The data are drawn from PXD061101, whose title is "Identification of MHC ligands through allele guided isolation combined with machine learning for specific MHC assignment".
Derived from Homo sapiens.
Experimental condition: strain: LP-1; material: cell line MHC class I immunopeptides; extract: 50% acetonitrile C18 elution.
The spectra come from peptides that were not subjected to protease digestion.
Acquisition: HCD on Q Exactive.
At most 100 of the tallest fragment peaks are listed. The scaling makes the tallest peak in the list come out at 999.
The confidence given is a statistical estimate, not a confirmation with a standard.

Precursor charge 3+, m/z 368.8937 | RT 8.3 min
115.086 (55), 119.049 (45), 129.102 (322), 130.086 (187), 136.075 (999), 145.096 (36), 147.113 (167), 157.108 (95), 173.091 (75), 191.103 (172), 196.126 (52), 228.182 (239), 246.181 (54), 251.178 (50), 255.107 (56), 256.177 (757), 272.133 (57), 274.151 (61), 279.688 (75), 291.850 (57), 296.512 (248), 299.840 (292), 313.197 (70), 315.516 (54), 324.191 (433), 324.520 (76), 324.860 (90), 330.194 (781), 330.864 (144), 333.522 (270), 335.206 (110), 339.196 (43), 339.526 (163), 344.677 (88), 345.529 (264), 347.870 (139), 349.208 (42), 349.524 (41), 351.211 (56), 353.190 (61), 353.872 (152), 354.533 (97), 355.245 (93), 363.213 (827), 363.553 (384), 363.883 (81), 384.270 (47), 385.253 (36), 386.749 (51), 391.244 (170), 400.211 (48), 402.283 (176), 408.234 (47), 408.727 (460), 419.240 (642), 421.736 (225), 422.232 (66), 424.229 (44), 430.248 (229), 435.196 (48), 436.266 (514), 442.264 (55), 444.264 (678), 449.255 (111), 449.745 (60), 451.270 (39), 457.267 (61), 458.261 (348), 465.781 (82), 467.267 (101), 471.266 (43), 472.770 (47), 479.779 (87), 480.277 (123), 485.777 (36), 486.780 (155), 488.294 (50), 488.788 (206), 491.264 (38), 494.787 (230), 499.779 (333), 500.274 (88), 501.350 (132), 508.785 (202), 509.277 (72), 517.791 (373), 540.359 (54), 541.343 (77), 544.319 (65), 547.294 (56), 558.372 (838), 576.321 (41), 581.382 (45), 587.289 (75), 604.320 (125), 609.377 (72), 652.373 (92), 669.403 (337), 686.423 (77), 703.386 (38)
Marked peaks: 129.10: y1-H2O; 130.09: y1-NH3; 136.08: imm. Y; 147.11: y1; 228.18: a2; 246.18: y2; 251.18: y4^2; 256.18: b2; 274.15: b4^2; 279.69: y5^2; 313.20: int(GVR); 335.21: y6-NH3^2; 355.25: int(VRV); 363.21: precursor-NH3^3; 384.27: y3-H2O; 385.25: y3-NH3; 391.24: a3; 402.28: y3; 419.24: b3; 421.74: b7-NH3^2; 430.25: b7^2; 471.27: b8-NH3^2; 479.78: b8^2; 501.35: y4; 541.34: y5-NH3; 547.29: b4; 558.37: y5; 576.32: a5; 587.29: b5-NH3; 604.32: b5; 669.40: y6-NH3; 686.42: y6; 703.39: b6
Match: RVYQGVRVK
ID confidence: confident, 99%
Other contenders: none close
Modified residues: none; Formula: C49H85N17O12; Calculated monoisotopic mass: 1103.6564 Da; Precursor mass error: +2.6 ppm; Cleavages seen: 7 of 8; From protein: POU domain class 2-associating factor 2 (POU2AF2, Q8IXP5); Location: 11-19; Protein's organism: Homo sapiens; Order taken from the database: R1-V2